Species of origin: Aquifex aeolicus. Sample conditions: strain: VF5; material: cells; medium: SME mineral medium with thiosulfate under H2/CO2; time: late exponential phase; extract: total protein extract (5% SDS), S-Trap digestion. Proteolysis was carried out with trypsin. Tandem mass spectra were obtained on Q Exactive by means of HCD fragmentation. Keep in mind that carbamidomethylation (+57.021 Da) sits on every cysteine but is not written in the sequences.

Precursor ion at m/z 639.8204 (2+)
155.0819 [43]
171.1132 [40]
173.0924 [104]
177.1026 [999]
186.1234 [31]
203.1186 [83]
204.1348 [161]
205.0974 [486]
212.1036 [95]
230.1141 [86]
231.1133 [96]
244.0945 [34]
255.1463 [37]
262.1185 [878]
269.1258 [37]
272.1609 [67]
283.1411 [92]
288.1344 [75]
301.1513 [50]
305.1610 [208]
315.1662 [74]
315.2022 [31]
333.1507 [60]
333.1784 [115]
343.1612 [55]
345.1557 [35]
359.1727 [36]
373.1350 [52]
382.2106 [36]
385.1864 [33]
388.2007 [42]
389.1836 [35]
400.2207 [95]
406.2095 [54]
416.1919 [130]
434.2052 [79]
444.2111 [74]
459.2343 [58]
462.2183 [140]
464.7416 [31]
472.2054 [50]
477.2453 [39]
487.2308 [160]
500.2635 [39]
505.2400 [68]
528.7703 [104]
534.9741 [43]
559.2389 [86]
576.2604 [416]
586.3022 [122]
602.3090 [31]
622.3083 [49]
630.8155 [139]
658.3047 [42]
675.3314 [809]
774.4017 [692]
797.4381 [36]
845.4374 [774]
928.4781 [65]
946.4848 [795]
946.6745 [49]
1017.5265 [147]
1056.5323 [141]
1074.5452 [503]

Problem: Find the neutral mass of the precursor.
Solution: 1277.626 Da, i.e. (m/z − 1.00728) × 2.

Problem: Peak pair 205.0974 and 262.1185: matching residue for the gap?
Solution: The spacing of 57.0211 matches glycine (G), whose residue mass is 57.0215.

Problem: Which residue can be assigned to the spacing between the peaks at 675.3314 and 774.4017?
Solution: A difference of 99.0703 is observed; it matches valine (V), residue mass 99.0684.

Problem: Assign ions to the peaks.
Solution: a2 (177.10) | b3 (262.12) | y6 (675.33) | y9 (946.48) | y8 (845.44) | y7 (774.40) | y11 (1074.55) | b2 (205.10) | y5 (576.26) | y2 (204.13) | b6-H2O (487.23) | y10 (1017.53) | y11-H2O (1056.53) | y4 (462.22) | parent-H2O++ (630.82) | b5-H2O (416.19) | b7-H2O (586.30) | y3 (333.18) | y11-H2O++ (528.77) | internal-AT (173.09) | internal-GAT-H2O (212.10) | y5-NH3 (559.24) | internal-GAT (230.11) | b5 (434.21) | y4-H2O (444.21) | y3-H2O (315.17) | b6 (505.24) | internal-TAV (272.16) | y9-H2O (928.48) | internal-VNE (343.16) | a5 (406.21) | internal-NEE (373.14) | internal-GATA (301.15) | internal-VNEE (472.21) | internal-AT-H2O (155.08) | y6-NH3 (658.30) | internal-AV (171.11) | y10-H2O++ (500.26) | a6 (477.25) | internal-NE (244.09) | y9-H2O++ (464.74) | y2-H2O (186.12) | y12-H2O++ (602.31)

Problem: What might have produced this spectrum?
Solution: GFGATAVVNEEGK
Estimated confidence: 99%

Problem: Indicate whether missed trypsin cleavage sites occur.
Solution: It has none.

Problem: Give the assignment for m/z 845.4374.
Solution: What appears at m/z 845.4374 is y8, namely the last 8 residues (AVVNEEGK), charge 1+.

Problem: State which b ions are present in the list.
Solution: b2, b3, b5 and b6.